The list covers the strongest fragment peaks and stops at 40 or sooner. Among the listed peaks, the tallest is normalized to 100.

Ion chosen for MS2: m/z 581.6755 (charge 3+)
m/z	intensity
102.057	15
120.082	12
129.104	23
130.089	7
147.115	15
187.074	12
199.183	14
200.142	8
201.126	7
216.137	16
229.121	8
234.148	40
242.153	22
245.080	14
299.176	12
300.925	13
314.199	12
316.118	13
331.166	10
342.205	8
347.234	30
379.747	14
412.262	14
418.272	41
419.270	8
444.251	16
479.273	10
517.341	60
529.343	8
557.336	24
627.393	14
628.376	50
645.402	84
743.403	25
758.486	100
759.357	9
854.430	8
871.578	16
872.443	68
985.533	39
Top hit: SKDLIADEILQVALSK
Reliability: 0.99
Next best: none close
Elemental formula: C77H135N19O26 | Monoisotopic mass: 1741.9826 Da | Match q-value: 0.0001 | Protein: Coenzyme A biosynthesis bifunctional protein CoaBC (coaBC, A0AAW8RBM8) | Position in protein: 383-398 | Organism: Carnobacterium divergens
Peak labels: 102.06 Imm-E; 129.10 y1-H2O; 130.09 y1-NH3; 147.12 y1; 187.07 AD internal; 201.13 y4-NH3^2+; 216.14 b2; 229.12 DL internal; 234.15 y2; 242.15 LQ internal; 245.08 DE internal; 299.18 QVA internal; 314.20 y6-H2O^2+; 316.12 ADE internal; 331.17 b3; 342.21 DLI internal; 347.23 y3; 379.75 y7^2+; 412.26 LQVA internal; 418.27 y4; 444.25 b4; 517.34 y5; 529.34 a5; 557.34 b5; 627.39 y6-H2O; 628.38 b6; 645.40 y6; 743.40 b7; 758.49 y7; 854.43 b8-H2O; 871.58 y8; 872.44 b8; 985.53 b9

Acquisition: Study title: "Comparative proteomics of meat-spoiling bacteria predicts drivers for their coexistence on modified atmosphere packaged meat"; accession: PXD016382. Enzyme: trypsin. Peptides were fragmented with HCD and the spectra were recorded on Q Exactive HF-X.